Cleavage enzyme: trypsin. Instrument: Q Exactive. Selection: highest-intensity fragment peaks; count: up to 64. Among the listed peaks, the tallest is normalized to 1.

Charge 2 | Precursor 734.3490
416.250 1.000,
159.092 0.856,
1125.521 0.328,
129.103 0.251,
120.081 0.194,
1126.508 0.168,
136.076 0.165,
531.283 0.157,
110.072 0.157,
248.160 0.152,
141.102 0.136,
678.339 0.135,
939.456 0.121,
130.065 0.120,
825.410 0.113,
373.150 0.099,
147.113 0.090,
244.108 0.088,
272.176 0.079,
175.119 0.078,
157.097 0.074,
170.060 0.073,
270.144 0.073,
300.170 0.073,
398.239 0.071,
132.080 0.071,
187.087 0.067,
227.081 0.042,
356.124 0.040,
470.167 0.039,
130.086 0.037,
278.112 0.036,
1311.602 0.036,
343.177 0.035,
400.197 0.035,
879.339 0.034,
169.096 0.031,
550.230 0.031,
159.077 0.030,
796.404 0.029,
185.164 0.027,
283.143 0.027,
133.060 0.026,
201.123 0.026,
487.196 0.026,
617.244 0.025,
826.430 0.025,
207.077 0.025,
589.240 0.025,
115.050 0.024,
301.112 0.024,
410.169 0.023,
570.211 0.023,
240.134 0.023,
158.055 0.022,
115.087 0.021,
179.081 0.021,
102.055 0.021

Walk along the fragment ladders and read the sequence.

The precursor appears at m/z 734.3490 with charge 2+; its neutral mass is 1466.683 Da.

Reading the y ions from the C-terminus, with water plus a proton (19.018) as the start:
y1 147.113: +128.095 = K
y2 248.160: +101.047 = T
y4 416.250: +168.090 = tentatively A + P, order unknown
y5 531.283: +115.033 = D
y6 678.339: +147.056 = F
y7 825.410: +147.071 = F
y8 939.456: +114.046 = N
y? 1125.521: +186.065 = tentatively W, or A + D, or E + G, order unknown
y? 1311.602: +186.081 = W
From the last y ion up to MH+: 156.09 = tentatively R, or G + V, order unknown

For the b series, read from the N-terminus and start from a proton (1.007):
b? 157.097: +156.090 = tentatively R, or G + V, order unknown
b? 343.177: +186.080 = W
b? 400.197: +57.020 = G

Between the cleavages of b 400.197 and y 939.456, by the precursor mass: 129.05 = E

These singly charged ions give only part of the sequence: <156.090>WGENFFD<168.090>TK.

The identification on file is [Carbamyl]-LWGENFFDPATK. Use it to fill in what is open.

156.090 = [Carbamyl]-L (calculated 156.090)
168.090 = PA (calculated 168.090)
The whole peptide comes to 1466.683 Da, against 1466.683 measured.

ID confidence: high, 90%
Identified fragments: 416.250 (y4); 159.092 (imm W); 1125.521 (y10); 129.103 (a1); 120.081 (imm F); 531.283 (y5); 248.160 (y2); 141.102 (internal PA-CO); 678.339 (y6); 939.456 (y8); 825.410 (y7); 373.150 (internal WGE); 147.113 (y1); 244.108 (internal WG); 157.097 (b1); 270.144 (internal PAT); 398.239 (y4-H2O); 130.086 (y1-NH3); 1311.602 (y11); 343.177 (b2); 400.197 (b3); 169.096 (internal PA); 487.196 (internal WGEN); 301.112 (internal GEN); 410.169 (internal FFD); 102.055 (imm E)